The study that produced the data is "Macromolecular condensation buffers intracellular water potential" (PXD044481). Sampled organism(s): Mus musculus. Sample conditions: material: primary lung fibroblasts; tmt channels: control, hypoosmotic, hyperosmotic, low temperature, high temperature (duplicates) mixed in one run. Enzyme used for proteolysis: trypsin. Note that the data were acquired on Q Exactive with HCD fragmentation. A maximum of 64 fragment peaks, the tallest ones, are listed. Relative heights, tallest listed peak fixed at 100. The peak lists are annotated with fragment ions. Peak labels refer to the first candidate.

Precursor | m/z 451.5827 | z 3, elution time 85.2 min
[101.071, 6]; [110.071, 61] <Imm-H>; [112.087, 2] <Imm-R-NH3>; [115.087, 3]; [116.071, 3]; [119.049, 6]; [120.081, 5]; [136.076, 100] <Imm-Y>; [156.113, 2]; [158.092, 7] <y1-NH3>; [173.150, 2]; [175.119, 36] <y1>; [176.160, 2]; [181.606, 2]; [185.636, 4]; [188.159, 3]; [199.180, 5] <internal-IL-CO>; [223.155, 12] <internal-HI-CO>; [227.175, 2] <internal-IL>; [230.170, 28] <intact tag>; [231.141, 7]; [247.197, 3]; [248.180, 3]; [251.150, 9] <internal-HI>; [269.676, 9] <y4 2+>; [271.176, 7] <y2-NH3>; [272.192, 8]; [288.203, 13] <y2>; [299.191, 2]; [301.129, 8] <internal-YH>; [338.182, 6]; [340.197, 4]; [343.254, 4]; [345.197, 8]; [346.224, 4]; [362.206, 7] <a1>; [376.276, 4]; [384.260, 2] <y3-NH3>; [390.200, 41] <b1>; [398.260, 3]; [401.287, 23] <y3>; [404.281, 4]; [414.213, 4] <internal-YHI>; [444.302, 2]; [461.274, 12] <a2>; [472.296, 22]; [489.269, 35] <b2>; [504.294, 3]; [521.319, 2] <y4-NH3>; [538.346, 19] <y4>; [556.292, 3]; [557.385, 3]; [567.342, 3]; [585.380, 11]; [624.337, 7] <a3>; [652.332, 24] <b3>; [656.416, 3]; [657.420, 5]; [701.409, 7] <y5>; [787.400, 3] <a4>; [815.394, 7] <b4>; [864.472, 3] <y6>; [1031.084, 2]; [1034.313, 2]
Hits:
* [TMT6plex]-C[Carbamidomethyl]VYYHILR, 0.99
Chemical formula: C60[13C]4H98N15[15N]O14S
Intensity explained: 76%
Bonds covered: 7 of 7
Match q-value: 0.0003
Organism: Mus musculus
Neutral mass: 1351.726 Da
Order taken from the database: none